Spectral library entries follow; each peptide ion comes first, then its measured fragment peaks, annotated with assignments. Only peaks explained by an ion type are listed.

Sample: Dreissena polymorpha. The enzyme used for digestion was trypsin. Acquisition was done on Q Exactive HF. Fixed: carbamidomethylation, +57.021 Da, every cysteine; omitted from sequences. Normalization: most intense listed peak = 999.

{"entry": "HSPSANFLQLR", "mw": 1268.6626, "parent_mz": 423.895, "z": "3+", "mz": [120.081, 416.261, 529.346, 175.119, 225.098, 594.263, 391.172, 409.183, 288.203, 110.071, 676.416, 399.235, 158.093, 480.220, 462.209, 370.173, 576.250, 242.150, 741.334, 271.176, 398.250, 452.225, 231.607], "ab": [999, 695, 419, 364, 343, 240, 220, 188, 178, 177, 156, 132, 127, 127, 122, 99, 83, 75, 74, 73, 73, 62, 62], "assignment": ["immonium F", "y(3)", "y(4)", "y(1)", "b(2)", "b(6)", "b(4)-H2O", "b(4)", "y(2)", "immonium H", "y(5)", "y(3)-NH3", "y(1)-NH3", "b(5)", "b(5)-H2O", "internal PSAN", "b(6)-H2O", "internal LQ", "b(7)", "y(2)-NH3", "y(3)-H2O", "a(5)", "b(5)-H2O²⁺"]}
Certainty: 99%

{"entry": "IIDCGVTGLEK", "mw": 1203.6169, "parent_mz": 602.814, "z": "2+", "mz": [86.097, 199.180, 978.455, 129.102, 547.309, 863.423, 446.261, 227.176, 84.081, 147.113, 84.045, 102.055, 258.145, 1091.538, 130.086, 276.155, 333.084], "ab": [999, 541, 365, 197, 152, 120, 114, 102, 94, 89, 76, 66, 64, 56, 53, 39, 39], "assignment": ["immonium L/I", "a(2)", "y(9)", "y(1)-H2O", "y(5)", "y(8)", "y(4)", "b(2)", "immonium K-NH3", "y(1)", "immonium E-H2O", "immonium E", "y(2)-H2O", "y(10)", "y(1)-NH3", "y(2)", "internal DCG"]}
Certainty: 99%

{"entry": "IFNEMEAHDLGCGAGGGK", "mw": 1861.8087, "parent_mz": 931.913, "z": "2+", "mz": [1028.462, 261.158, 663.286, 891.398, 1099.483, 318.178, 244.093, 776.367, 446.233, 129.103, 233.165, 389.214, 391.162, 504.242, 606.268, 1087.461, 204.134, 262.117, 801.830, 375.204, 680.287], "ab": [999, 851, 764, 742, 732, 724, 701, 621, 320, 320, 320, 250, 243, 221, 221, 217, 206, 190, 185, 174, 167], "assignment": ["y(11)", "b(2)", "y(8)", "y(10)", "y(12)", "y(4)", "internal NE", "y(9)", "y(6)", "y(1)-H2O", "a(2)", "y(5)", "internal FNE", "b(4)", "y(7)", "b(9)", "y(2)", "internal FN", "b(15)²⁺", "b(3)", "y(14)²⁺"]}
Certainty: 99%

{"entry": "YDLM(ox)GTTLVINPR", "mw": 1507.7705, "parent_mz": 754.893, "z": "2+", "mz": [970.567, 812.499, 279.098, 598.366, 272.171, 386.215, 499.299, 711.450, 392.181, 1053.604, 136.076, 913.549, 1117.598, 255.144, 251.102, 952.556, 175.119, 205.064, 261.127, 369.187, 539.216, 376.154, 364.185, 475.218, 633.287, 448.272], "ab": [999, 508, 390, 341, 318, 318, 314, 257, 246, 244, 243, 217, 179, 112, 103, 102, 94, 89, 84, 76, 61, 51, 50, 29, 27, 25], "assignment": ["y(9)", "y(7)", "b(2)", "y(5)", "y(2)", "y(3)", "y(4)", "y(6)", "b(3)", "y(10)-CH4SO", "immonium Y", "y(8)", "y(10)", "y(2)-NH3", "a(2)", "y(9)-H2O", "y(1)", "internal M(ox)G", "internal LM(ox)", "y(3)-NH3", "b(4)", "internal DLM(ox)", "a(3)", "b(4)-CH4SO", "b(6)-CH4SO", "y(8)-H2O²⁺"]}
Certainty: 99%

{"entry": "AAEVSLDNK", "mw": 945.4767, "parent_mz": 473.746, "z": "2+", "mz": [72.081, 129.102, 86.097, 115.087, 143.081, 84.081, 261.156, 102.055, 576.297, 159.113, 272.124, 147.113, 201.124, 173.129, 376.184, 675.362, 183.113, 84.045, 244.130, 187.108, 130.086], "ab": [999, 511, 493, 473, 461, 336, 286, 234, 233, 216, 206, 194, 186, 177, 156, 150, 123, 89, 75, 74, 73], "assignment": ["immonium V", "y(1)-H2O", "immonium L/I", "a(2)", "b(2)", "immonium K-NH3", "y(2)", "immonium E", "y(5)", "internal VS-CO", "b(3)", "y(1)", "internal SL", "internal SL-CO", "y(3)", "y(6)", "internal SL-H2O", "immonium E-H2O", "a(3)", "internal VS", "y(1)-NH3"]}
Certainty: 99%